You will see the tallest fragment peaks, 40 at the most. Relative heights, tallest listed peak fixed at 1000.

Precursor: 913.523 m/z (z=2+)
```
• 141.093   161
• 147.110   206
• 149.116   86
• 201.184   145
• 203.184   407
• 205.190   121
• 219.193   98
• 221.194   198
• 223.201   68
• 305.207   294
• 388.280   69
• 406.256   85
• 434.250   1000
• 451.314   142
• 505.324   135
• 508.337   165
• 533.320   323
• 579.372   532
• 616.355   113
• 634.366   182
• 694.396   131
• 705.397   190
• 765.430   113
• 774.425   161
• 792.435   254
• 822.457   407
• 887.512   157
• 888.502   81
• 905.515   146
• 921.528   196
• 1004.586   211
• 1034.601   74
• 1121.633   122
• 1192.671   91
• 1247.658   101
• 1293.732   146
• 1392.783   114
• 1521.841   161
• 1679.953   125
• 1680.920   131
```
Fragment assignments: y1 +K(itraq8) = 451.314, y2 +G = 508.337, y3 +A = 579.372, y4 +D = 694.396, y5 +A = 765.430, y6 +G = 822.457, y7 +V = 921.528, y8 +L = 1034.601, y9 +S = 1121.633, y10 +A = 1192.671, y11 +T = 1293.732, y12 +V = 1392.783, b1 +(itraq8)-E = 434.250, b2 +V = 533.320, b3 +T = 634.366, b4 +A = 705.397, b5 +S = 792.435, b6 +L = 905.515, b7 +V = 1004.586, b10 +GAD = 1247.658, b3-H2O = 616.355, b5-H2O = 774.425, b6-H2O = 887.512, a1 = 406.256, a2 = 505.324
Proposed peptides: {"(itraq8)-EVTASLVGADAGK(itraq8)": 0.99}
PTMs: an iTRAQ 8-plex tag on the N-terminus and an iTRAQ 8-plex tag on K13
Species: Microcystis aeruginosa
Observed mass: 1825.031 Da

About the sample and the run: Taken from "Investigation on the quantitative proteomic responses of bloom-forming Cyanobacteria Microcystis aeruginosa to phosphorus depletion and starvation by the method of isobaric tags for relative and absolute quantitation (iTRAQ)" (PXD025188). Organism(s): Microcystis aeruginosa. Sample conditions: strain: FACHB-905; material: cells; medium: BG-11 with varied phosphorus; time: 7 days; mixed conditions: phosphorus 5.4 mg/L (2 replicates), 0.054 mg/L (3 replicates), 0 mg/L (3 replicates); fraction: SCX fraction 10. The protease used was trypsin. Recorded with HCD fragmentation (instrument: Q Exactive HF).